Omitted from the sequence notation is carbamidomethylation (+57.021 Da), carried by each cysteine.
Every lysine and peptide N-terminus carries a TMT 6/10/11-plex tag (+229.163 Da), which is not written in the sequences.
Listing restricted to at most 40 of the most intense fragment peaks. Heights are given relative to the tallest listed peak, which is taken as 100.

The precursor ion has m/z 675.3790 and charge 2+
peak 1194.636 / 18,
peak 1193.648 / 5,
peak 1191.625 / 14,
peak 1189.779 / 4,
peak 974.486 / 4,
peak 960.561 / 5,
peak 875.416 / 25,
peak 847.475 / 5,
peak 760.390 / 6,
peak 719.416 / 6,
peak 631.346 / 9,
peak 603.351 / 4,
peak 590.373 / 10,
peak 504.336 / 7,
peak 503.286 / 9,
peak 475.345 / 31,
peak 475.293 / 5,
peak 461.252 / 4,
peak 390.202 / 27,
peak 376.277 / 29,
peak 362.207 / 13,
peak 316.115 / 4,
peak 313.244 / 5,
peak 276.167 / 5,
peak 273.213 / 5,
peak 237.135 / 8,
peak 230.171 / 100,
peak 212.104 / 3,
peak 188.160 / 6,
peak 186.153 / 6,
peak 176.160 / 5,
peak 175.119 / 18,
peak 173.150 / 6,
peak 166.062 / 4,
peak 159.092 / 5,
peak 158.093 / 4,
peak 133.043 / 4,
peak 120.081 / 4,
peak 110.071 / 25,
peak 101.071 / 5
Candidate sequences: {"CLQEDVK": "firm"}
Mass error: +0.6 ppm; Matched intensity: 64%; Bonds covered: 6 of 6; Neutral mass: 1348.743 Da
Fragment annotation:
  230.171 cleaved tag
  475.345 y2
  376.277 y1
  390.202 b1
  875.416 b5
  362.207 a1
  590.373 y3
  631.346 b3
  503.286 b2
  719.416 y4
  760.390 b4
  101.071 immonium Q
  960.561 y6
  475.293 a2
  847.475 y5
  974.486 b6
  603.351 a3
  133.043 immonium C(cam)

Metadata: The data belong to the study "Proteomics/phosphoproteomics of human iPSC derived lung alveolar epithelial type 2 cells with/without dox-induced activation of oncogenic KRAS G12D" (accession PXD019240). Organism: Homo sapiens. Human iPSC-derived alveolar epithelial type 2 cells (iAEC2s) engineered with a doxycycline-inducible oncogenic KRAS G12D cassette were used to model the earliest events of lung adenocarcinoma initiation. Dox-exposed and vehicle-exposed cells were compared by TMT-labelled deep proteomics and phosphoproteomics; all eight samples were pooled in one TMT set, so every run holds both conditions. Experimental condition: strain: iPSC line with NKX2-1 GFP and SFTPC tdTomato reporters; material: iPSC-derived alveolar epithelial type 2 cells; genotype: doxycycline-inducible KRAS G12D in AAVS1; extract: whole proteome; tmt mix: doxycycline vs vehicle. The proteins had been digested by trypsin. The spectra were recorded on Q Exactive HF-X. The software merged each recognised isotope cluster into one peak at charge 1.